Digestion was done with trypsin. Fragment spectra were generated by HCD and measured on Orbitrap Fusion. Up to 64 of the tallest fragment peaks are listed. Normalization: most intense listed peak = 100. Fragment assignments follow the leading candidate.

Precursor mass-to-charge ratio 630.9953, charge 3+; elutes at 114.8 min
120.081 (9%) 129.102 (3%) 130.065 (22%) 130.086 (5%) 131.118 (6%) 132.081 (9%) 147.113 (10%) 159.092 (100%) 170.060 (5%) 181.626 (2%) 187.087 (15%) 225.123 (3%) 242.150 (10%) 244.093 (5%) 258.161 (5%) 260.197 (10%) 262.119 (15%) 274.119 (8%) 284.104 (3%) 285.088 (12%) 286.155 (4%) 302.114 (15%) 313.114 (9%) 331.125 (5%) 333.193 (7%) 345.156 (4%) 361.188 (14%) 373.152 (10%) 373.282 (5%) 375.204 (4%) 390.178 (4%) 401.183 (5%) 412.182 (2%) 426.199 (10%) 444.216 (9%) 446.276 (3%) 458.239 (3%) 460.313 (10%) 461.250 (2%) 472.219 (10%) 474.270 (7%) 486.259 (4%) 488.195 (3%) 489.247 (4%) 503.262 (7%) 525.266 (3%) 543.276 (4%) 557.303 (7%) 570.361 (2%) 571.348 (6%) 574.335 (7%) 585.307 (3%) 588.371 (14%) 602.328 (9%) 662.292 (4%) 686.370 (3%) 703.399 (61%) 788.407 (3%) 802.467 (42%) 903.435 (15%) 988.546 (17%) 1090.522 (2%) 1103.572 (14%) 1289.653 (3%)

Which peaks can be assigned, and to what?
159.092  Imm-W
703.399  y6
802.467  y7
988.546  y8
302.114  WD internal
262.119  GGF internal
903.435  b8
588.371  y5
361.188  GGFV internal
1103.572  y9
242.150  b2
260.197  y2
460.313  y4
147.113  y1
120.081  Imm-F
602.328  b6
313.114  DQS-H2O internal
274.119  WD-CO internal
503.262  b5
574.335  a6
571.348  y5-NH3
258.161  VW-CO internal
331.125  DQS internal
130.086  y1-NH3
401.183  VWD internal
373.282  y3
244.093  DQ internal
486.259  y8-NH3++
390.178  QGGF internal
286.155  VW internal
225.123  b2-NH3
129.102  y1-H2O
1289.653  y10
788.407  b7
585.307  b6-NH3
488.195  WDW internal
686.370  y6-NH3
570.361  y5-H2O

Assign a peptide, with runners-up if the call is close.
LQGGFVWDWVDQSLIK (confidence 0.99)

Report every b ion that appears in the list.
b2, b5, b6, b7 and b8.

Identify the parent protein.
Beta-galactosidase (lacZ, P00722, Escherichia coli), residues 563 to 578.

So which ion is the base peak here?
The peak at m/z 159.092 is assigned to Imm-W, which represents the immonium ion of tryptophan.

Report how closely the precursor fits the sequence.
By calculation the m/z is 630.9965, which means an error of -1.9 ppm.